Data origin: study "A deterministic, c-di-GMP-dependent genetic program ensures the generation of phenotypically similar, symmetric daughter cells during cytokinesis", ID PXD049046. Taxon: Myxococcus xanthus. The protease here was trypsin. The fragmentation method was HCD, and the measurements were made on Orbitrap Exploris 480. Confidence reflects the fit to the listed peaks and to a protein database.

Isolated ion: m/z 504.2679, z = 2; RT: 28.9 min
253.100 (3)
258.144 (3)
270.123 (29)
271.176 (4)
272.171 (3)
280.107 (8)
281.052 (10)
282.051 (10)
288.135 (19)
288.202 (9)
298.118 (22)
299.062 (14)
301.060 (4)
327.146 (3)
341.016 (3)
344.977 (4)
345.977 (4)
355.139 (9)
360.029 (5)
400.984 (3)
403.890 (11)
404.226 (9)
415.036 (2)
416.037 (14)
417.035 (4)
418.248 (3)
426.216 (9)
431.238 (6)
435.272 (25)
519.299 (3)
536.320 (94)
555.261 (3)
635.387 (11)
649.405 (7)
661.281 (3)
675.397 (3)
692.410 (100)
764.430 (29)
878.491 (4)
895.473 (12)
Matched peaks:
258.14,internal GVT
271.18,y2-NH3
288.14,a2
288.20,y2
298.12,b2-H2O
355.14,b3-H2O
418.25,y3-NH3
431.24,y7-NH3 2+
435.27,y3
536.32,y4
555.26,b5-H2O
635.39,y5
692.41,y6
878.49,y7
Sequence: EWGVTFLR
Estimated confidence: 99%
PTMs: none | Theoretical neutral mass: 1006.5236 Da | Share of listed intensity explained: 60% | Bond coverage: 6 of 7